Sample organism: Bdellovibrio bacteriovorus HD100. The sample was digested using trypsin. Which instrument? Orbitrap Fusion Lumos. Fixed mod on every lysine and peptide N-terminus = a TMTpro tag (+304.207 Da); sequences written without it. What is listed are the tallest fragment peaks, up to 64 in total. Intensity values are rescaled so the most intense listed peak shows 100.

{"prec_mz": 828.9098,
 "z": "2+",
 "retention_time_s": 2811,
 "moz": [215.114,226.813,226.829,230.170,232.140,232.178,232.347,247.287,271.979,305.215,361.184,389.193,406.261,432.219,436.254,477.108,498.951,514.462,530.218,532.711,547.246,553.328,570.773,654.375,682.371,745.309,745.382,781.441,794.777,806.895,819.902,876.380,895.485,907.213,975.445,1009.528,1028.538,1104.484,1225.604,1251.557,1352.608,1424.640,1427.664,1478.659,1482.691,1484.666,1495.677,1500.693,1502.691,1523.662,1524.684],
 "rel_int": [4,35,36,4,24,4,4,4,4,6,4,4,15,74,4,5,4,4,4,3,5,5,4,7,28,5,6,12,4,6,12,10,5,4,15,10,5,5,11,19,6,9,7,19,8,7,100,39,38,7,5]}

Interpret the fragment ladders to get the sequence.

Precursor m/z 828.9098, charge 2+, neutral mass 1655.805 Da.

For the y series, read from the C-terminus and start from water plus a proton (19.018):
y2 232.140: +213.122 = a mass that would fit G + R, or N + V
y3 361.184: +129.044 = E
y4 432.219: +71.035 = A
y5 547.246: +115.027 = D
y ion 876.380: +329.134 = residues not identified by this step
y ion 975.445: +99.065 = V
y ion 1104.484: +129.039 = E
y ion 1251.557: +147.073 = F
Whole peptide (MH+) minus the last y ion: 405.26 = T with the terminal +304.21

b-ion series, N-terminus onward, starting at 1.007 (a proton):
b1 406.261: +405.254 = T with the terminal +304.21
b2 553.328: +147.067 = F
b3 682.371: +129.043 = E
b4 781.441: +99.070 = V
b5 895.485: +114.044 = N
b6 1009.528: +114.043 = N
b8 1225.604: +216.076 = a mass that would fit C + L/I, or D + T, or E + S
b ion 1482.691: +257.087 = a mass that would fit E + Q
Last b -> MH+ - H2O (whole peptide): 156.11 = R

Given the precursor mass, the b ion at 1009.528 and the y ion at 547.246 break bonds that are 101.05 apart: T
Given the precursor mass, the b ion at 1482.691 and the y ion at 232.140 break bonds that are 57.01 apart: G

The matched sequence, TFEVNNTDAEGR, has a theoretical mass of 1655.808 Da.

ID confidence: almost certain
Ions assigned: 432.219: y4, 682.371: b3, 232.140: y2, 1251.557: y11, 975.445: y9, 406.261: b1, 819.902: prec-H2O 2+, 781.441: b4, 1225.604: b8, 1009.528: b6, 876.380: y8, 1482.691: b11, 654.375: a3, 305.215: intact tag, 1104.484: y10, 745.309: y7-NH3, 547.246: y5, 895.485: b5, 553.328: b2, 215.114: y2-NH3, 361.184: y3, 530.218: y5-NH3